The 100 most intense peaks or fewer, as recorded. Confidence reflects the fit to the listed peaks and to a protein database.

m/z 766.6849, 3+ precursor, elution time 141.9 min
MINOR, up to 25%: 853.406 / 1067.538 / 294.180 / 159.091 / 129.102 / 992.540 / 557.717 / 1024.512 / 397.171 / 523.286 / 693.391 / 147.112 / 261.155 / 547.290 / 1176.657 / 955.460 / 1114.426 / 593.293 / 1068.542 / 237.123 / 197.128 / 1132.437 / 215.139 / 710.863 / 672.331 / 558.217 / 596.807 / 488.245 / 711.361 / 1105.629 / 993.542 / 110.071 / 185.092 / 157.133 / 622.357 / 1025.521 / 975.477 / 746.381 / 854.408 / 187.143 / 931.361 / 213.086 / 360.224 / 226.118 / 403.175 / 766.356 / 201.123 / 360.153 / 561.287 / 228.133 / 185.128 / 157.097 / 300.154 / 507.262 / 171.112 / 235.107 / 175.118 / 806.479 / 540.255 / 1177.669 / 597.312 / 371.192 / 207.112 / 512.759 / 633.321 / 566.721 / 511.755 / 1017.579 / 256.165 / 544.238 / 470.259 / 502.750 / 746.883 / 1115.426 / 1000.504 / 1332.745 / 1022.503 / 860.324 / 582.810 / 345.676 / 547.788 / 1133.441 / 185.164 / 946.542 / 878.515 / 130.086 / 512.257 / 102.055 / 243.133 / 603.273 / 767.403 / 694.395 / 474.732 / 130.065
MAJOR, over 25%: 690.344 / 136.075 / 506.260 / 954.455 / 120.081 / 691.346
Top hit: FSWYM[Oxidation]EANSVITYPSPDFK
Estimated probability: 0.99
Calculated monoisotopic mass: 2297.0351 Da
Share of listed intensity explained: 60%
Bond coverage: 12 of 18
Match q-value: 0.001
Observed mass: 2297.033 Da
Order not fixed by the main ion series: F1-S2, W3-E6, N8-S9, P16-D17
Fragment annotation: 102.055 -> imm E, 120.081 -> imm F, 129.102 -> y1-H2O, 130.086 -> y1-NH3, 136.075 -> imm Y, 147.112 -> y1, 157.097 -> int. PS-CO, 159.091 -> imm W, 185.092 -> int. PS, 187.143 -> int. IT-CO, 197.128 -> int. IT-H2O, 207.112 -> a2, 213.086 -> int. PD, 215.139 -> int. IT, 235.107 -> b2, 294.180 -> y2, 345.676 -> y6++, 360.153 -> int. PDF, 397.171 -> int. PSPD, 403.175 -> b3-H2O, 488.245 -> y4-H2O, 506.260 -> y4, 507.262 -> y4 M+1, 544.238 -> int. PSPDF, 593.293 -> y5, 672.331 -> y6-H2O, 690.344 -> y6, 691.346 -> y6 M+1, 710.863 -> y13-H2O++, 711.361 -> y13-H2O++ M+1, 853.406 -> y7, 854.408 -> y7 M+1, 860.324 -> b6, 931.361 -> b7, 954.455 -> y8, 955.460 -> y8 M+1, 1067.538 -> y9, 1068.542 -> y9 M+1, 1114.426 -> b9-H2O, 1115.426 -> b9-H2O M+1, 1132.437 -> b9, 1133.441 -> b9 M+1

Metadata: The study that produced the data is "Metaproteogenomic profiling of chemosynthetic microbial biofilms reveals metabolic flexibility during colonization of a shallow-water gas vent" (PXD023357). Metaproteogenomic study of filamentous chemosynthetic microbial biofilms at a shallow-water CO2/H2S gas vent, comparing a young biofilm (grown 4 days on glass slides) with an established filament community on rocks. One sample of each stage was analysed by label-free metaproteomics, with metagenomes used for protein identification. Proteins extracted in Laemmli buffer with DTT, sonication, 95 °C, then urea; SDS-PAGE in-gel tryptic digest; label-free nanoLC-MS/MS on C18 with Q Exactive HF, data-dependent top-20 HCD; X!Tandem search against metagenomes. Recorded for this sample: organism: microbial mat metagenome (Epsilon- and Gammaproteobacteria); material: filamentous microbial biofilm; setting: shallow-water marine gas vent, about 3 m depth; extract: total protein, Laemmli buffer and urea, in-gel trypsin digest; method: label-free nanoLC-MS/MS, C18, Q Exactive HF, data-dependent acquisition. The protein sample was treated with trypsin for digestion.